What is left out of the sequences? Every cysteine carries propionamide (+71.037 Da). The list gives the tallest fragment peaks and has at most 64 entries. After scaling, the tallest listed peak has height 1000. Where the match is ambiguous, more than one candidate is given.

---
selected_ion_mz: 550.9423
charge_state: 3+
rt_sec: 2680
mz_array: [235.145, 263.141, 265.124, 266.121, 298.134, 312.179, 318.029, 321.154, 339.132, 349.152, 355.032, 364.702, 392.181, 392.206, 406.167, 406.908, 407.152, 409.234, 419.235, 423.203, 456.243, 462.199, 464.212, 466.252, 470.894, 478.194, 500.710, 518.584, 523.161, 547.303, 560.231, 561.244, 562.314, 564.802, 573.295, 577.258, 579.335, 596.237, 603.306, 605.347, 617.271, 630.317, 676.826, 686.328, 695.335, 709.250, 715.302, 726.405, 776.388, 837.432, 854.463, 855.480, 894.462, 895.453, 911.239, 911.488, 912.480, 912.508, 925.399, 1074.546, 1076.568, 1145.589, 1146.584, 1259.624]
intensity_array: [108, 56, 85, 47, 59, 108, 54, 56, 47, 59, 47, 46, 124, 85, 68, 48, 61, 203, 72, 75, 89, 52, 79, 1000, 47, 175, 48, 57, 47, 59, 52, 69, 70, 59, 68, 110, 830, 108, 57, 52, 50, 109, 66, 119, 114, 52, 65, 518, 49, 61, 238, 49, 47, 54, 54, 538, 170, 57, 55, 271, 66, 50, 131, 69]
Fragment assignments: {"y2 +HR": 312.18, "y3 +P": 409.23, "y4 +G": 466.25, "y5 +I": 579.34, "y6 +F": 726.41, "y7 +Q": 854.46, "y8 +G": 911.49, "y8++": 456.24, "y9 +Y": 1074.55, "y10 +A": 1145.59, "y10++": 573.30, "y11 +N": 1259.62, "y11++": 630.32, "b2 +VY": 263.14, "b3 +E": 392.18, "b5 +NA": 577.26, "b8 +YGQ": 925.40, "y3-NH3": 392.21, "y5-NH3": 562.31, "y7-NH3": 837.43, "y8-NH3": 894.46, "y12-NH3++": 686.33, "b5-NH3": 560.23, "a2": 235.15, "internal-NAY": 349.15, "internal-YENA": 478.19}
Sequences that fit:
* VYENAYGQFIGPHR 99%
Modified residues: none
Theoretical neutral mass: 1649.7950 Da
Matched intensity: 68%
Bonds covered: 11 of 13
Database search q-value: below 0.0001
From protein: Thioredoxin reductase 1, cytoplasmic (TXNRD1, Q16881)
Location: 276-289
Specificity: one end was not made by the enzyme
Order taken from the database: V1-Y2, H13-R14

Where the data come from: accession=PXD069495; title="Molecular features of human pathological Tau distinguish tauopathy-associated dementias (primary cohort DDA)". Sample organism: Homo sapiens. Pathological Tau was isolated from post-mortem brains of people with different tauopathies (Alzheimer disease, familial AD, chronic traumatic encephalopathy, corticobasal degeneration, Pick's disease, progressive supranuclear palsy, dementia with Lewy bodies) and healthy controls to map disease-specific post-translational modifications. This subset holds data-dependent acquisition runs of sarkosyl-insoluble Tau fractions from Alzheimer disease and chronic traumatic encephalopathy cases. Conditions of this sample: material: cerebral cortex; clinical group: chronic traumatic encephalopathy; extract: sarkosyl-insoluble fraction. Cleaved with trypsin. The instrument was timsTOF Pro.